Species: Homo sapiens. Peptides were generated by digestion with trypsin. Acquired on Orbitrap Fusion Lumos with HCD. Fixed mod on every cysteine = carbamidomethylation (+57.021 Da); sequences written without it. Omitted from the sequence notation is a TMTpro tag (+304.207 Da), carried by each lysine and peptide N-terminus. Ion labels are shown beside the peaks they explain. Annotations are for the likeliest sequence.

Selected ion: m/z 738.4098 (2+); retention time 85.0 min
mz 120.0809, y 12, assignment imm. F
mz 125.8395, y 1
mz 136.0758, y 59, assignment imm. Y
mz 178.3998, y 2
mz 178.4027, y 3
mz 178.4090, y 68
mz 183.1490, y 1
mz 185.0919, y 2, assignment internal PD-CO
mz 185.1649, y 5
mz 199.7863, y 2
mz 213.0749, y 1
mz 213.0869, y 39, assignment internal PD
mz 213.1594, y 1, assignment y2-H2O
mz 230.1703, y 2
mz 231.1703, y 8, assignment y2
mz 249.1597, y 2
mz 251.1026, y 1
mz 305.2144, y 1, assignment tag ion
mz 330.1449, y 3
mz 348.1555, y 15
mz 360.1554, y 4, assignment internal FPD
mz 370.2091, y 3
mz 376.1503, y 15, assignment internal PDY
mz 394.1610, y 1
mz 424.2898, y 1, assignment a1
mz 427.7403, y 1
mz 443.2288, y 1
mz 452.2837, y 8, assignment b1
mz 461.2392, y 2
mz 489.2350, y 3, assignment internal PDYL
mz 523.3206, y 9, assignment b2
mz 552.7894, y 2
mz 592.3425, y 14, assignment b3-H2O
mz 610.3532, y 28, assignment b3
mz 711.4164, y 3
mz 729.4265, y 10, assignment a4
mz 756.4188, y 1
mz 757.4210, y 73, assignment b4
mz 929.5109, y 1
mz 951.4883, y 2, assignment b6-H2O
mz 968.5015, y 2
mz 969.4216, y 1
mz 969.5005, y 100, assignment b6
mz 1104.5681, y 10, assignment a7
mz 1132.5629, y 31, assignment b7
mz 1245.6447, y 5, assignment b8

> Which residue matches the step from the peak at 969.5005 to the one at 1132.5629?
The spacing of 163.0624 matches tyrosine (Y), whose residue mass is 163.0633.

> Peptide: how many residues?
10 residues.

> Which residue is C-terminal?
Leucine or isoleucine, symbol L/I.

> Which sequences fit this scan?
FASFPDYLVI (confidence 0.99)

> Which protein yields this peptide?
Ubiquitin carboxyl-terminal hydrolase 5 (USP5, P45974), residues 562 to 571.

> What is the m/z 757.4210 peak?
The peak at m/z 757.4210 belongs to b4, i.e. the first 4 residues (FASF), charge 1+.

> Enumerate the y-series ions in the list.
y2.